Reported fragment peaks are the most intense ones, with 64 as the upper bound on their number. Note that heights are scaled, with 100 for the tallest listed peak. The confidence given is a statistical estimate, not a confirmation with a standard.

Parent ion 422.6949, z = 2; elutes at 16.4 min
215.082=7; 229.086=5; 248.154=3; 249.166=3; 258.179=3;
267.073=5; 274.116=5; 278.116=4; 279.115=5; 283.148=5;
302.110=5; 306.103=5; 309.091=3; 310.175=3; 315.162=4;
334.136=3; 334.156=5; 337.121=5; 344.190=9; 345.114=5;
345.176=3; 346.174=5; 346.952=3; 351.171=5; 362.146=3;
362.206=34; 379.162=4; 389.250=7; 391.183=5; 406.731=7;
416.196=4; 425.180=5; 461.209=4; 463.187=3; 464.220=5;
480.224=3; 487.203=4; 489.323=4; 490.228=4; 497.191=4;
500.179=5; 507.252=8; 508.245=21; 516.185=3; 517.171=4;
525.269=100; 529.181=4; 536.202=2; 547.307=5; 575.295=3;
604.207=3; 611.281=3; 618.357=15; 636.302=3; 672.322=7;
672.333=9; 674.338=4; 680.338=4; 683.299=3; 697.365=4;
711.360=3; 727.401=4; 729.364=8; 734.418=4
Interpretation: DGFYNTK [0.98]
Elemental formula: C38H53N9O13
Calculated mass: 843.3763 Da
Mass error: -1.2 ppm
Explained intensity: 49%
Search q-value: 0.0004
Precursor neutral mass: 843.375 Da
Stretches of unproven order: N5-K7
Fragment assignments:
215.082=7 unknown; 229.086=5 unknown; 248.154=3 unknown; 249.166=3 unknown; 258.179=3 unknown;
267.073=5 unknown; 274.116=5 unknown; 278.116=4 internal-YN; 279.115=5 unknown; 283.148=5 unknown;
302.110=5 b3-H2O; 306.103=5 unknown; 309.091=3 unknown; 310.175=3 unknown; 315.162=4 unknown;
334.136=3 unknown; 334.156=5 unknown; 337.121=5 unknown; 344.190=9 y3-H2O; 345.114=5 unknown;
345.176=3 y3-NH3; 346.174=5 unknown; 346.952=3 unknown; 351.171=5 unknown; 362.146=3 unknown;
362.206=34 y3; 379.162=4 internal-YNT; 389.250=7 unknown; 391.183=5 unknown; 406.731=7 unknown;
416.196=4 unknown; 425.180=5 internal-FYN; 461.209=4 unknown; 463.187=3 unknown; 464.220=5 unknown;
480.224=3 unknown; 487.203=4 unknown; 489.323=4 unknown; 490.228=4 unknown; 497.191=4 unknown;
500.179=5 unknown; 507.252=8 y4-H2O; 508.245=21 y4-NH3; 516.185=3 unknown; 517.171=4 unknown;
525.269=100 y4; 529.181=4 unknown; 536.202=2 unknown; 547.307=5 unknown; 575.295=3 unknown;
604.207=3 unknown; 611.281=3 unknown; 618.357=15 unknown; 636.302=3 unknown; 672.322=7 unknown;
672.333=9 y5; 674.338=4 unknown; 680.338=4 unknown; 683.299=3 unknown; 697.365=4 unknown;
711.360=3 y6-H2O; 727.401=4 unknown; 729.364=8 y6; 734.418=4 unknown

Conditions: The material is from Flavobacterium johnsoniae. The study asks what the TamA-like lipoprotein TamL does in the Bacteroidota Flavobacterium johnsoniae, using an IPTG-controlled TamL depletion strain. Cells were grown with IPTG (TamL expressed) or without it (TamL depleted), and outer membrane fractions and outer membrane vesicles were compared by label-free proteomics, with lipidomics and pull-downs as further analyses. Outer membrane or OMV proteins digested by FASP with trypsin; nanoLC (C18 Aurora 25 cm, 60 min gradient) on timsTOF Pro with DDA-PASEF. Recorded for this sample: medium: CYE medium. The protease here was trypsin. The spectra were recorded on timsTOF Pro.